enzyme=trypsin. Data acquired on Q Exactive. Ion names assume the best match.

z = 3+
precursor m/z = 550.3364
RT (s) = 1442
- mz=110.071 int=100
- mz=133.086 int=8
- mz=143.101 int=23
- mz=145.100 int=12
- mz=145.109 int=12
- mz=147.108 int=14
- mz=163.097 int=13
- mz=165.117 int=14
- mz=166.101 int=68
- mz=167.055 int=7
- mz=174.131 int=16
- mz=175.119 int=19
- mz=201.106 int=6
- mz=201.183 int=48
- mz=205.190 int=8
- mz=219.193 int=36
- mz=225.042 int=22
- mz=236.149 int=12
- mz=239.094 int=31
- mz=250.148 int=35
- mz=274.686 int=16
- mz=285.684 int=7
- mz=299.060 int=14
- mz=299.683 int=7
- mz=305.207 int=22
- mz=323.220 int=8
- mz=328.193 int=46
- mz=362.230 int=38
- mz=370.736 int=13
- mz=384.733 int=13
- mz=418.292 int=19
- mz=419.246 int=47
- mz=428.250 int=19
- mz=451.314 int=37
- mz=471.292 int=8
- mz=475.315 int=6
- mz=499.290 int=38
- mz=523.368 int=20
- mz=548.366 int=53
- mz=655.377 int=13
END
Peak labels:
y1	451.314
y2	548.366
y2^2	274.686
b1	362.230
b2	499.290
b2^2	250.148
b3^2	299.683
b4	655.377
b4^2	328.193
b5^2	384.733
b6^2	428.250
b6-H2O^2	419.246
a2	471.292
imm H	110.071
cleaved tag	305.207
Rank 1: (+304.21)-GHVGISFVPK(+304.21) [99%]
Modified residues: an iTRAQ 8-plex tag on the N-terminus and an iTRAQ 8-plex tag on K10
Calculated mass: 1647.9922 Da
Share of listed intensity explained: 52%
Bond coverage: 8 of 9
Precursor neutral mass: 1647.987 Da
Stretches of unproven order: F7-V8